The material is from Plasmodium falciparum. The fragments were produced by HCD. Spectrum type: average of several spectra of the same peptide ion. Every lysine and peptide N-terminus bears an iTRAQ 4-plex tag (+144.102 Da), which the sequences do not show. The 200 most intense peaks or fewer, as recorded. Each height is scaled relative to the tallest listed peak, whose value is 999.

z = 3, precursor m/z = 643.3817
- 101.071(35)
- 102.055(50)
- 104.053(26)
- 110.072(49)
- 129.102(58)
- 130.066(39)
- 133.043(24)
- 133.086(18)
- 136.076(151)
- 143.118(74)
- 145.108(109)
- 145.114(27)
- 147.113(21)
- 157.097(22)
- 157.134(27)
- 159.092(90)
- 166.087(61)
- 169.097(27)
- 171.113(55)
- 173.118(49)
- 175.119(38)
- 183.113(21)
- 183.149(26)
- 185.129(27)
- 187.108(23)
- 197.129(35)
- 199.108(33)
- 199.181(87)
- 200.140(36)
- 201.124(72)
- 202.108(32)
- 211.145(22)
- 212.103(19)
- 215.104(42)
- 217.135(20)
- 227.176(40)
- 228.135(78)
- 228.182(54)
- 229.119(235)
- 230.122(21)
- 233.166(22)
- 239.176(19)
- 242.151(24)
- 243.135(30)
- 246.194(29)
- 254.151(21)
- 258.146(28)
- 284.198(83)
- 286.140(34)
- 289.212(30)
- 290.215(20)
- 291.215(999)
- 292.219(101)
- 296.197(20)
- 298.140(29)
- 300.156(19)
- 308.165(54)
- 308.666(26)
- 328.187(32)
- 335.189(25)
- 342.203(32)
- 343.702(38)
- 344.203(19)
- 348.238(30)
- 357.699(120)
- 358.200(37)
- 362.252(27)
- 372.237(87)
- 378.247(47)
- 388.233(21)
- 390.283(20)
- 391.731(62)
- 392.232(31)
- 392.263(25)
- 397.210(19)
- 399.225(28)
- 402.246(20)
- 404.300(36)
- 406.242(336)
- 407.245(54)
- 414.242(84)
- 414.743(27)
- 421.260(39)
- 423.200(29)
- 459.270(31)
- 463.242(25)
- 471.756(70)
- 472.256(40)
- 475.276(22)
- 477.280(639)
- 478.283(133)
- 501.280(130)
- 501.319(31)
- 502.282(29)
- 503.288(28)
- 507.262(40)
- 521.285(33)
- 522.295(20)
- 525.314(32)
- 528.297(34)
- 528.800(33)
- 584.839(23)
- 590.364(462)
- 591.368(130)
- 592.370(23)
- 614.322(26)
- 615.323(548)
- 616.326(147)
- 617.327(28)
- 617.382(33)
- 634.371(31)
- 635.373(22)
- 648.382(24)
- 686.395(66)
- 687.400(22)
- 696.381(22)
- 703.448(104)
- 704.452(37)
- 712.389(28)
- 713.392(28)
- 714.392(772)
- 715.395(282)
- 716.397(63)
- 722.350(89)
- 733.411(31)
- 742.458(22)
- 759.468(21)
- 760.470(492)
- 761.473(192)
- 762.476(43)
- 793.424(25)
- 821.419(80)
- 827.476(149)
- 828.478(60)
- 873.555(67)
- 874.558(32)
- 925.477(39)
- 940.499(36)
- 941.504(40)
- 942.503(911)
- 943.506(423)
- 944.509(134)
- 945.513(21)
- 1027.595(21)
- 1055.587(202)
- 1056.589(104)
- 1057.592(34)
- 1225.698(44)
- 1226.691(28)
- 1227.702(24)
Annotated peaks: 291.215: y1 | 406.242: y2 | 477.280: y3 | 590.364: y4 | 703.448: y5 | 760.470: y6 | 873.555: y7 | 372.237: b2 | 501.280: b3 | 615.323: b4 | 714.392: b5 | 827.476: b6 | 942.503: b7 | 1055.587: b8 | 1225.698: b10 | 388.233: y2-H2O | 459.270: y3-H2O | 742.458: y6-H2O | 696.381: b5-H2O | 925.477: b7-NH3 | 686.395: a5 | 1027.595: a8 | 143.118: internal IG-CO | 157.134: internal IA-CO | 171.113: internal IG | 185.129: internal IA | 199.181: internal LI-CO | 201.124: internal ID-CO | 227.176: internal LI | 229.119: internal ID | 284.198: internal LIG | 300.156: internal IAD | 328.187: internal VID | 342.203: internal IDL | 399.225: internal DLIG | 101.071: imm. Q | 102.055: imm. E | 145.108: tag ion | 230.122: internal ID 13C | 292.219: y1 13C | 407.245: y2 13C | 478.283: y3 13C | 502.282: b3 13C | 591.368: y4 13C | 592.370: y4 13C2 | 616.326: b4 13C | 617.327: b4 13C2 | 687.400: a5 13C | 704.452: y5 13C | 715.395: b5 13C | 716.397: b5 13C2 | 761.473: y6 13C | 762.476: y6 13C2 | 828.478: b6 13C | 874.558: y7 13C | 943.506: b7 13C | 944.509: b7 13C2 | 945.513: b7 13C3 | 1056.589: b8 13C | 1057.592: b8 13C2 | 1226.691: b10 13C | 1227.702: b10 13C2
Best hit: VQENVIDLIGIIADK
Confidence in the match: 99%
PTMs: only the fixed ones | Formula: C81[13C]6H150N20[15N]2O26 | Theoretical neutral mass: 1927.1234 Da | Matched intensity: 74% | Residues the ladder does not order: V1-Q2